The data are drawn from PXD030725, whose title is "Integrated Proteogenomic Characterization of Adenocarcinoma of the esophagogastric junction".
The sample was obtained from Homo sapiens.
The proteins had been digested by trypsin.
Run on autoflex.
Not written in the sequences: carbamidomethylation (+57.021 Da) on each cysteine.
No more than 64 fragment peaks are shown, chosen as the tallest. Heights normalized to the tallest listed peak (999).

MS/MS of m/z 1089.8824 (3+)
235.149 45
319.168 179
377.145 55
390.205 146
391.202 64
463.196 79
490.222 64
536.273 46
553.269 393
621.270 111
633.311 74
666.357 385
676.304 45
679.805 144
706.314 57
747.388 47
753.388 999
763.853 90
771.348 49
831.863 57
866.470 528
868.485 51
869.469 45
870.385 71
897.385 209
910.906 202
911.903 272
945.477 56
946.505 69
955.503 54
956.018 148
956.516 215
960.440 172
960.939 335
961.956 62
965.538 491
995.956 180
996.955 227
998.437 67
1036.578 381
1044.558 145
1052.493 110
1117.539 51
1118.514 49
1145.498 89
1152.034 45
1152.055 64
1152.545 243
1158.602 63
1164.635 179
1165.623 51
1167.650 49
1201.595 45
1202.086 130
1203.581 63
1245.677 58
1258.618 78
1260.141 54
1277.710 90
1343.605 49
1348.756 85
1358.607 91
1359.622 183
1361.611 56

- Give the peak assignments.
  319.17 y3 +SGR | 390.21 y4 +A | 553.27 y5 +Y | 666.36 y6 +L | 753.39 y7 +S | 866.47 y8 +L | 965.54 y9 +V | 1036.58 y10 +A | 1164.64 y11 +Q | 1277.71 y12 +I | 1348.76 y13 +A | 955.50 y18++ | 377.15 b3 +M[Oxidation]TQ | 621.27 b5 +IM | 897.39 b7 +FE | 998.44 b8 +T | 1145.50 b9 +F | 1358.61 b11 +NV | 946.51 y18-H2O++

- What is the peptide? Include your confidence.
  {"M[Oxidation]TQIMFETFNVPAMYVAIQAVLSLYASGR": "95%"}